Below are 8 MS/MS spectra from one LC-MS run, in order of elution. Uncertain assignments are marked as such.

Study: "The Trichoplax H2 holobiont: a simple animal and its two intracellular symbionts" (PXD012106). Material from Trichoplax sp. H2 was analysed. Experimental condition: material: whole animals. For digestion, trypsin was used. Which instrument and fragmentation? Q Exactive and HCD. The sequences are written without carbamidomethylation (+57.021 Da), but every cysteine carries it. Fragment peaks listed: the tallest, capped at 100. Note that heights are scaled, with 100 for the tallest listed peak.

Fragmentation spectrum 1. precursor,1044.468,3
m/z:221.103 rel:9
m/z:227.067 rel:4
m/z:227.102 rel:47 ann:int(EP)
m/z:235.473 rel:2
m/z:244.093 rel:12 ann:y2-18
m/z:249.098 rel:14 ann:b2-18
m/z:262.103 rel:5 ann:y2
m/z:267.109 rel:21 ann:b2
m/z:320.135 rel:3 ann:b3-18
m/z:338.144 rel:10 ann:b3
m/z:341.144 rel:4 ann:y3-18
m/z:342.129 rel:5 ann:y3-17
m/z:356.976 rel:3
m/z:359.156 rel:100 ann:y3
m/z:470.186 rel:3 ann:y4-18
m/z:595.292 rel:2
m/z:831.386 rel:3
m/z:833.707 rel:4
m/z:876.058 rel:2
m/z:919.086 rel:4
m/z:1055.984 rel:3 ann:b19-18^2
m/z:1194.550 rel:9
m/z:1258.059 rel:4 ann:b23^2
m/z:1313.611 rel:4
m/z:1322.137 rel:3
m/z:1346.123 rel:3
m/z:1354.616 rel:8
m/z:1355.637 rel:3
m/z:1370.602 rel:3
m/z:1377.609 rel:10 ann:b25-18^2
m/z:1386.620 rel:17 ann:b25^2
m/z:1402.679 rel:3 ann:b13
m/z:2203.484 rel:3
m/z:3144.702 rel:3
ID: EHATTAAQQHLVDQM[Oxidation]QHSVSGNQQEPEN picked at isotope +1 (60%); other (40%)

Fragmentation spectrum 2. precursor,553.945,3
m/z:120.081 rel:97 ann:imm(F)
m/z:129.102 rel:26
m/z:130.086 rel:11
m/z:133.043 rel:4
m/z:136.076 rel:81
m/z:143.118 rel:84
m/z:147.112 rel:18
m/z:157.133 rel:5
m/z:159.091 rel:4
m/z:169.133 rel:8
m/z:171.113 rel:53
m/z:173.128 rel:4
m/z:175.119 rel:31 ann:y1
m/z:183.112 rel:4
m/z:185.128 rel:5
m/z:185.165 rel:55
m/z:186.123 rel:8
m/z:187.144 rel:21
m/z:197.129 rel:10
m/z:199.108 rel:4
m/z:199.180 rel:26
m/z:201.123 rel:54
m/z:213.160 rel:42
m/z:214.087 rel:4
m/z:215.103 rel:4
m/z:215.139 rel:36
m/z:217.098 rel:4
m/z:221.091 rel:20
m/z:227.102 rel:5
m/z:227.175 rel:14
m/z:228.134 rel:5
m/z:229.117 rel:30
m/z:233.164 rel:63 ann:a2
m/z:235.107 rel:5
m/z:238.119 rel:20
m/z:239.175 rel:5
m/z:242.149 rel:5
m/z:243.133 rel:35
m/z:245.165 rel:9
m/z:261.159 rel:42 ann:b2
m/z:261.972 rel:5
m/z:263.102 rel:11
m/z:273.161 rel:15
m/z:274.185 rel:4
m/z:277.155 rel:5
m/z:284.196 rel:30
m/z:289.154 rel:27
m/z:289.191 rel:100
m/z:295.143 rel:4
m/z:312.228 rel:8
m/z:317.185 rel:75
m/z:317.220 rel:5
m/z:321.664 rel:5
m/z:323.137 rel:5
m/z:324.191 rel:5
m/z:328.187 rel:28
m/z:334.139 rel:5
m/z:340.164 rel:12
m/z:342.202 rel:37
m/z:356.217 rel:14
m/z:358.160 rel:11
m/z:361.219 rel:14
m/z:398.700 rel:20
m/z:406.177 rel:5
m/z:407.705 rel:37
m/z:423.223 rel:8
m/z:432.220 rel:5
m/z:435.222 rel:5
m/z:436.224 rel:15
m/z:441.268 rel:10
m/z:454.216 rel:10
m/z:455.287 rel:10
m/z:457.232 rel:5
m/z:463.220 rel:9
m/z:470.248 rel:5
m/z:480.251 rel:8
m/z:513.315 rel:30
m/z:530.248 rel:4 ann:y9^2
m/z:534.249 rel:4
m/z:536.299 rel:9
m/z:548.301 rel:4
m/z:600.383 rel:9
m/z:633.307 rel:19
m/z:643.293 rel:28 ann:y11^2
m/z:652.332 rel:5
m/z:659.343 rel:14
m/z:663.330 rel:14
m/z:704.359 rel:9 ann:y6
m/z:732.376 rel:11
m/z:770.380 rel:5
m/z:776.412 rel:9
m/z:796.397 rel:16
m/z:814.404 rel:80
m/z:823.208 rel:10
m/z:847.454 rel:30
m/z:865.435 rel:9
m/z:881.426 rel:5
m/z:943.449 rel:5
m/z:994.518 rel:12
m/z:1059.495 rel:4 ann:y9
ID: LFLPESMHDSVVER picked at isotope +1 (30%); other (70%)

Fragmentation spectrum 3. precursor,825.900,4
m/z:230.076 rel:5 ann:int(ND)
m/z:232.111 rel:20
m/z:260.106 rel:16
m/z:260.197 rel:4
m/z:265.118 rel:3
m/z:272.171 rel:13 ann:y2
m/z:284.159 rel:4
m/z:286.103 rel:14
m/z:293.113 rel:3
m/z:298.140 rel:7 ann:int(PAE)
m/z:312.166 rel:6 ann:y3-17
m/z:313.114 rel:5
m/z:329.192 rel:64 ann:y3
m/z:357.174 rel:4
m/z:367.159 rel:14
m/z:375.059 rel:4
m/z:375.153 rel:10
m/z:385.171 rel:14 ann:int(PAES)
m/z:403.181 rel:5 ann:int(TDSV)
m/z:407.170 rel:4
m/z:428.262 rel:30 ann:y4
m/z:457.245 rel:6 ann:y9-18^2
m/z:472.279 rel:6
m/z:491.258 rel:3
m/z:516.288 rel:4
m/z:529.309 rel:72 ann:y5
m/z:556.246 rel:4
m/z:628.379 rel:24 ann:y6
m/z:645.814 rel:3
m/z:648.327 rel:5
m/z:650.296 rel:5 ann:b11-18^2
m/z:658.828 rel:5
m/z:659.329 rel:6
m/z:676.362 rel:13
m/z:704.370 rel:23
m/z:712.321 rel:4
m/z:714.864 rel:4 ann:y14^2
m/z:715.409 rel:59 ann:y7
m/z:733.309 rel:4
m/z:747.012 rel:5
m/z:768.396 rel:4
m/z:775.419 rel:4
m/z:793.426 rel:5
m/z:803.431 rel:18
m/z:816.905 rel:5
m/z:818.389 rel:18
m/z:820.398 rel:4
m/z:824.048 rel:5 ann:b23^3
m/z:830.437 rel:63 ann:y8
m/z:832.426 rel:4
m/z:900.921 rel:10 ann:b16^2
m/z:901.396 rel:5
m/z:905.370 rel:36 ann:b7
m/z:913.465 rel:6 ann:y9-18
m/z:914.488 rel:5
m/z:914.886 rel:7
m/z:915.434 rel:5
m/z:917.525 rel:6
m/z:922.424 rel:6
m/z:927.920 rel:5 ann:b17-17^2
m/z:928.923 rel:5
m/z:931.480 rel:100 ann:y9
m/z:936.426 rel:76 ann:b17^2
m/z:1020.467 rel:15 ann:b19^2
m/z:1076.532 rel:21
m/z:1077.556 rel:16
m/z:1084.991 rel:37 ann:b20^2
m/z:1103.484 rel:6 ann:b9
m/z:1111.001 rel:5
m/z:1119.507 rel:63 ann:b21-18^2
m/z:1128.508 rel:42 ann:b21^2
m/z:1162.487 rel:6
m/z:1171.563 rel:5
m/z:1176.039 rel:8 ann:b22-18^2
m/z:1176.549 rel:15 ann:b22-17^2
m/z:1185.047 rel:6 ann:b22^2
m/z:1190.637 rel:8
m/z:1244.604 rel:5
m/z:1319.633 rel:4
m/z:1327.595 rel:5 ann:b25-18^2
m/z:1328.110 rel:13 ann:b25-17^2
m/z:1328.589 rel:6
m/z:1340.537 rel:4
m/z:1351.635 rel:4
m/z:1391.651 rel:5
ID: EFRENNDPTTLTTSHGAPAESITDSVTVGPR picked at isotope +1 (99%)
Molecular formula: C138H219N41O53
Bonds covered: 15 of 30
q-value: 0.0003

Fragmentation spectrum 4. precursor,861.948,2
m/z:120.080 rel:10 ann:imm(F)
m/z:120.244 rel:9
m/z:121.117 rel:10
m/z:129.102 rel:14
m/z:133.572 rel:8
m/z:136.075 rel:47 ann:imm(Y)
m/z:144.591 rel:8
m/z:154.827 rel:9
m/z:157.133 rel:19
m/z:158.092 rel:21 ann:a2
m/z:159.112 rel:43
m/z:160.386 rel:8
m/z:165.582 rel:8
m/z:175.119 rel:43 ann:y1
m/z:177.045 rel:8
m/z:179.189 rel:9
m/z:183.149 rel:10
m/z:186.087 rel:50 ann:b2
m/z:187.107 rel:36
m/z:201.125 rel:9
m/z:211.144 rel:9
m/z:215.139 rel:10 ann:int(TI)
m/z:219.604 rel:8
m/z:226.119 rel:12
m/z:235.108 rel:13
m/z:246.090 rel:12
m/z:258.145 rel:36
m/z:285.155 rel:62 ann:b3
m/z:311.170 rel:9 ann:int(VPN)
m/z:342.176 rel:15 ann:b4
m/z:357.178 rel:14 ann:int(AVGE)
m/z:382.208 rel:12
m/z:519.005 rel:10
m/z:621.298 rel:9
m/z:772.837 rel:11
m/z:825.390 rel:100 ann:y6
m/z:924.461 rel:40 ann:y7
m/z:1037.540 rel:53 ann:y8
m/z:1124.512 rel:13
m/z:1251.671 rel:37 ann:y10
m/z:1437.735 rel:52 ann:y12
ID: NAVGETIIVPNFYER picked at isotope +1 (99%)
Molecular formula: C78H120N20O24
Bonds covered: 8 of 14
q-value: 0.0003

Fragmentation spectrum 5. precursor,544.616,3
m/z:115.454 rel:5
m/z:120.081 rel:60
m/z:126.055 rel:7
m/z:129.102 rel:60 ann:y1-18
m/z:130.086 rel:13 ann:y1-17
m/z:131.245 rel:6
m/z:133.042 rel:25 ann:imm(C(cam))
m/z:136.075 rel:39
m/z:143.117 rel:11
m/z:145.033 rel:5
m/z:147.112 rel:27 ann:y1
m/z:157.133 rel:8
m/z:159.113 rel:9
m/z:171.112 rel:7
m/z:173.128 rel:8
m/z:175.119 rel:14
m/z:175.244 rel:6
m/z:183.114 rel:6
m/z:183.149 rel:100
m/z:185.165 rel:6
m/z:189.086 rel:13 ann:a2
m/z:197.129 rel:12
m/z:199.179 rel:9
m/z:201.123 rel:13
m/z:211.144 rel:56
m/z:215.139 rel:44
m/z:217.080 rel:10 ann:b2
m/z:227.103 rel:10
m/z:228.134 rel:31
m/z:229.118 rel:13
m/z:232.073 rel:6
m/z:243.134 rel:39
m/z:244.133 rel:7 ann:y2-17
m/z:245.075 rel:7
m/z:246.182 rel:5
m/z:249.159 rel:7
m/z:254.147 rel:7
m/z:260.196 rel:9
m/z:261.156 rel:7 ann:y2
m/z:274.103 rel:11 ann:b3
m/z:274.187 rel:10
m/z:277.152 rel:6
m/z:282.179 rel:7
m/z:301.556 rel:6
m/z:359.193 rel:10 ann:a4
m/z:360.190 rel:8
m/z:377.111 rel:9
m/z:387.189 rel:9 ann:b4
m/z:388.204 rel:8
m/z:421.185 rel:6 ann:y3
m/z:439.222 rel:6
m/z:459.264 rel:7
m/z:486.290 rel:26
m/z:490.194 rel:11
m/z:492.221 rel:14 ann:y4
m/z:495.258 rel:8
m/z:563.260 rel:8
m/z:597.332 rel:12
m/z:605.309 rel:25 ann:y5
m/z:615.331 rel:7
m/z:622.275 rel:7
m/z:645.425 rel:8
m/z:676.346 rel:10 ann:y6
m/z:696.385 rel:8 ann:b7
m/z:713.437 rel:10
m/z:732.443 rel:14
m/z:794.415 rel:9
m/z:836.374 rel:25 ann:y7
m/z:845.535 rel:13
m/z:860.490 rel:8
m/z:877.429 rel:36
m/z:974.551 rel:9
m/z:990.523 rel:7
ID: SEGIVPLVCALACNK picked at isotope +1 (99%)
Molecular formula: C69H119N19O22S2
Bonds covered: 11 of 14
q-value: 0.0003

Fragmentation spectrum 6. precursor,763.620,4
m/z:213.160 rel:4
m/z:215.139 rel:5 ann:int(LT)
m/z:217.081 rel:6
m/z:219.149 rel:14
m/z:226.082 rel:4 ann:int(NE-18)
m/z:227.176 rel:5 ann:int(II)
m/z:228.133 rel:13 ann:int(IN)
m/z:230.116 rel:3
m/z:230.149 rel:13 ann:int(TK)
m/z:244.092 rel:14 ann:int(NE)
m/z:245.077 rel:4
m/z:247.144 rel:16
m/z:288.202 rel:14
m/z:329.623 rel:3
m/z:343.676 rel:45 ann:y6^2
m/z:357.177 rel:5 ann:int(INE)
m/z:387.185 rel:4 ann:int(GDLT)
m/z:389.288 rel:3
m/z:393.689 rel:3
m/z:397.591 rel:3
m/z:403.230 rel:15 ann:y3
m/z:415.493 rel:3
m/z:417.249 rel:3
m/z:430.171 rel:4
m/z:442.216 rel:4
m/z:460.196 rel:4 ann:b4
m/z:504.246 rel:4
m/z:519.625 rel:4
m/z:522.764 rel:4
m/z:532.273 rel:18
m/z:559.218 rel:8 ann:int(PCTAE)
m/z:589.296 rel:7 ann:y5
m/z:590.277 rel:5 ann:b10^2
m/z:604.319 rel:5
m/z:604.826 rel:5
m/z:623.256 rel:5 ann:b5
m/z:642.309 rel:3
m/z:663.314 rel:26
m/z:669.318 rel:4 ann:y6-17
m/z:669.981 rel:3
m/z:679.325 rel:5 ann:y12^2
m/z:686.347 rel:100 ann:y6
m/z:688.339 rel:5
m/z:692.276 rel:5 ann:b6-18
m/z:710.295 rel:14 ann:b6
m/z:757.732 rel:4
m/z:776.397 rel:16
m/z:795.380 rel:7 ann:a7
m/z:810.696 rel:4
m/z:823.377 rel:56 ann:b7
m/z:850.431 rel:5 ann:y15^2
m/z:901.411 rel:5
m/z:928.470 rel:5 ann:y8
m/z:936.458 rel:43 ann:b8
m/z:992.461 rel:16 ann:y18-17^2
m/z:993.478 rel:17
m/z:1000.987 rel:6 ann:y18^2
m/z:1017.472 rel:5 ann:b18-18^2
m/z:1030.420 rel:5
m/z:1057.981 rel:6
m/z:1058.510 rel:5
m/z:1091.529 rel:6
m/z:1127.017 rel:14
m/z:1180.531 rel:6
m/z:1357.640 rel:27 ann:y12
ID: GRMDYSIINEGDLTKPCTAEIPADIDR picked at isotope +1 (75%); GRMDYSIIN[Deamidated]EGDLTKPCTAEIPADIDR (20%)
Deamidation and a 13C precursor both add about 1 Da.

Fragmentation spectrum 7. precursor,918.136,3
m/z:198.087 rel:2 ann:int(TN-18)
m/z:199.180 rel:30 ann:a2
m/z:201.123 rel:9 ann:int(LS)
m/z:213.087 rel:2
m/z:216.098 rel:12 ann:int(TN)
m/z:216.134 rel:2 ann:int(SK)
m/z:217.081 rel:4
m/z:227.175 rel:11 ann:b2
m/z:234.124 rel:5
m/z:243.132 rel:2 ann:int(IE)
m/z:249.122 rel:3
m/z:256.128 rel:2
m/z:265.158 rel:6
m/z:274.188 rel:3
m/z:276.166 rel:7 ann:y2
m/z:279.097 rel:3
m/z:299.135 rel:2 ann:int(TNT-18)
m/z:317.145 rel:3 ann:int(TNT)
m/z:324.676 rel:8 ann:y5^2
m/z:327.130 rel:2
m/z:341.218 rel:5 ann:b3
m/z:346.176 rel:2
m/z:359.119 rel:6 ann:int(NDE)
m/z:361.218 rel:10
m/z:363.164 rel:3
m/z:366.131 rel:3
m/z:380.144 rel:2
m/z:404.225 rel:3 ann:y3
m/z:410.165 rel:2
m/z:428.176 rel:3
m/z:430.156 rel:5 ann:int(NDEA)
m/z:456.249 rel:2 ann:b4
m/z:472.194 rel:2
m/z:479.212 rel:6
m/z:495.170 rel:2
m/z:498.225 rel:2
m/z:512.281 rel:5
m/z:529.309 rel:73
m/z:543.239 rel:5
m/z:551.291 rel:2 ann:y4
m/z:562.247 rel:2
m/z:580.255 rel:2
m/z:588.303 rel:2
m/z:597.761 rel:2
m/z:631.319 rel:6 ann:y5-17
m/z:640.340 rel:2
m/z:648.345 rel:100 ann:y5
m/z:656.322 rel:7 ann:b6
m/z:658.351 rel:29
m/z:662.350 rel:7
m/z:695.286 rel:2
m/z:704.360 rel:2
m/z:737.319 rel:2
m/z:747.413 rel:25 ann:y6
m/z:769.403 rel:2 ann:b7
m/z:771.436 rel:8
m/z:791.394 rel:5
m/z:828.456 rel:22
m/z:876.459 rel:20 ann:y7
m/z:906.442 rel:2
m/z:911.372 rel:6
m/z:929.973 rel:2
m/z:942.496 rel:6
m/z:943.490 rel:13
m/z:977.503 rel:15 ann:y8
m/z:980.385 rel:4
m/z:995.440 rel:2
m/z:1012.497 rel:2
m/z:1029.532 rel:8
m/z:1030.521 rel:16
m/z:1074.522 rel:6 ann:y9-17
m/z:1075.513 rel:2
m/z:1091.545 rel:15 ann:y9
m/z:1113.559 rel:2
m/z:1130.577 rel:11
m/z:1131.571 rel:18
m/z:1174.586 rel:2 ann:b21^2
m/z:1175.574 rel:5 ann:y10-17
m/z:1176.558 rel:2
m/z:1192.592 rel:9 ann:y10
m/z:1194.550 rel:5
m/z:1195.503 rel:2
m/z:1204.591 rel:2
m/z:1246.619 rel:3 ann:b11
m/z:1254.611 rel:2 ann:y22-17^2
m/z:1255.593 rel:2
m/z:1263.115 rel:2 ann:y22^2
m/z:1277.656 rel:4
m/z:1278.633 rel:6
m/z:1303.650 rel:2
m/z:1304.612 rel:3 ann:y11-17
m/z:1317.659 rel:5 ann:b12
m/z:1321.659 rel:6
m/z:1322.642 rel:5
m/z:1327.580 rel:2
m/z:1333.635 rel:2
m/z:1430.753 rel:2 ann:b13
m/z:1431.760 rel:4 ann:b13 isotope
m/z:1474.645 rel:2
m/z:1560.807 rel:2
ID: IINDEALSKFDAIETNTEVPFQTR picked at isotope +1 (99%)
Molecular formula: C121H191N31O42
Bonds covered: 17 of 23
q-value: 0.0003

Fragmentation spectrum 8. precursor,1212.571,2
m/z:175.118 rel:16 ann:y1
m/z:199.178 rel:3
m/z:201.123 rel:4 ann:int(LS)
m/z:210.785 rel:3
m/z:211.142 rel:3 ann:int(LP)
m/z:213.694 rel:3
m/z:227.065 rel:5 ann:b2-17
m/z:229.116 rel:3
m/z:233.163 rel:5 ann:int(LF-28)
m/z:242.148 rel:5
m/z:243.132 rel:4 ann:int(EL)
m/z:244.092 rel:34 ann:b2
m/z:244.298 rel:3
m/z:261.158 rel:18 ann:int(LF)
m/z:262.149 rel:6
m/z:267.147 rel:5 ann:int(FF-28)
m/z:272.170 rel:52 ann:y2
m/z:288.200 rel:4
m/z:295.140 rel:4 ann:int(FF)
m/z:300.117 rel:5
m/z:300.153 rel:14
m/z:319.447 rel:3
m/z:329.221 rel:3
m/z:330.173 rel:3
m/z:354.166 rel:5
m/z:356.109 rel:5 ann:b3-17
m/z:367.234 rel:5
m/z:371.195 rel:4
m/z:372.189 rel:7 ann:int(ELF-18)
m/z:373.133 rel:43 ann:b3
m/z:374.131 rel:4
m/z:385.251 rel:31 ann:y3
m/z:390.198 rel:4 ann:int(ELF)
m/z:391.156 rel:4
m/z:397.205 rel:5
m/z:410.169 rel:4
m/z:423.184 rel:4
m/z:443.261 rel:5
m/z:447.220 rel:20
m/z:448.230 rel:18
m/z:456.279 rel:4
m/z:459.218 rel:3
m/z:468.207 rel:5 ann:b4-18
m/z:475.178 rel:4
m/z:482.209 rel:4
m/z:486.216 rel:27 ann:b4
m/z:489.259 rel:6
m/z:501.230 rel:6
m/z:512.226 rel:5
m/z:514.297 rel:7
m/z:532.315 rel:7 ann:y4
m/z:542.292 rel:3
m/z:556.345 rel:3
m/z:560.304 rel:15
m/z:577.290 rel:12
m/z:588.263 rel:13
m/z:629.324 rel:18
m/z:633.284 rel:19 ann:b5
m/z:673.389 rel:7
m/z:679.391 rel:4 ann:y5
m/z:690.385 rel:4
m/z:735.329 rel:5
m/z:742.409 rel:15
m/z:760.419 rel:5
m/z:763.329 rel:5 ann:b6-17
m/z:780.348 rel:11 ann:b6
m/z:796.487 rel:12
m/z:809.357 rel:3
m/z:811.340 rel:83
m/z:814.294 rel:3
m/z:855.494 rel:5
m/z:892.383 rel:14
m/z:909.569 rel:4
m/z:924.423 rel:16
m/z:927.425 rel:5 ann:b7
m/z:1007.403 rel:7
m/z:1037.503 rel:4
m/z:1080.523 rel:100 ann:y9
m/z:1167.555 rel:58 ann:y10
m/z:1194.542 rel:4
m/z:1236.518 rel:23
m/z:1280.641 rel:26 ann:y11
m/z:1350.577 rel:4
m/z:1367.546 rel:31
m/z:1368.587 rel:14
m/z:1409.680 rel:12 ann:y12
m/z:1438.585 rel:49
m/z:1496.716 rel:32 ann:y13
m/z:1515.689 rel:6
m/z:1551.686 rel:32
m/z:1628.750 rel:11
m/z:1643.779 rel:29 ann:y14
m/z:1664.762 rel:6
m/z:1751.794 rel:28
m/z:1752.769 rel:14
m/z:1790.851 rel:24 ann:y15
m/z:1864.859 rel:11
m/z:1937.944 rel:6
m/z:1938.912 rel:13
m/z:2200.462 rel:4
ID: DQELFFFSELSPGSCFFLPR picked at isotope +1 (99%)
Molecular formula: C114H159N25O32S
Bonds covered: 15 of 19
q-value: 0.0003